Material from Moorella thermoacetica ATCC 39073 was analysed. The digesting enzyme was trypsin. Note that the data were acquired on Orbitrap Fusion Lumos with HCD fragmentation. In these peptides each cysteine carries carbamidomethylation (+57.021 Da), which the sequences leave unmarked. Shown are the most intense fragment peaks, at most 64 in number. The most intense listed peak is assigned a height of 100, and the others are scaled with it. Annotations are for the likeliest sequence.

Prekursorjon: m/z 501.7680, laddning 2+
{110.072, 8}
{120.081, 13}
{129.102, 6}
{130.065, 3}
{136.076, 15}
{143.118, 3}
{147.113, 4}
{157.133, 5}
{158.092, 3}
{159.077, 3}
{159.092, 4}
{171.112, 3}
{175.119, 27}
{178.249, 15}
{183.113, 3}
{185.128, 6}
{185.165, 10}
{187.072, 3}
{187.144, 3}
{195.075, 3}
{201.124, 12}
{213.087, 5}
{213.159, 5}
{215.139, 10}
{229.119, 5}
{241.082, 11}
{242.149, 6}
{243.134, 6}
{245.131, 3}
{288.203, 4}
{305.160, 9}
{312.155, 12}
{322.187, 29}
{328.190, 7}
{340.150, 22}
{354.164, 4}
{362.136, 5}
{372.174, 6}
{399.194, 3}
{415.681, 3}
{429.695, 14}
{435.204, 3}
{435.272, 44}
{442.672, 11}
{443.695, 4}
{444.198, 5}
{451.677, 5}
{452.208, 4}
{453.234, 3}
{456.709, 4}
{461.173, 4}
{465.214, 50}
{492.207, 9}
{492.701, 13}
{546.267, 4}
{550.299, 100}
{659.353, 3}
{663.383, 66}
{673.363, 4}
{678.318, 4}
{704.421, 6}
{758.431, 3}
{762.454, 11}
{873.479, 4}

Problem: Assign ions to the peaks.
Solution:
120.081 imm F
158.092 y1-NH3
175.119 y1
185.165 internal VL-CO
201.124 internal EV-CO
213.087 a2
213.159 internal VL
229.119 internal EV
241.082 b2
305.160 y2-NH3
312.155 a3
322.187 y2
340.150 b3
435.272 y3
453.234 b4
550.299 y4
663.383 y5
762.454 y6
873.479 y7-H2O

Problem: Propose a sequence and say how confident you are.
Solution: [Gln->pyro-Glu]-QEVLDIFR
Reliability: very high, 99%

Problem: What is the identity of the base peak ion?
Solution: Peak at m/z 550.299, assigned y4: the last 4 residues (DIFR), charge 1+.

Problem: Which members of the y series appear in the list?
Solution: y1, y2, y3, y4, y5 and y6.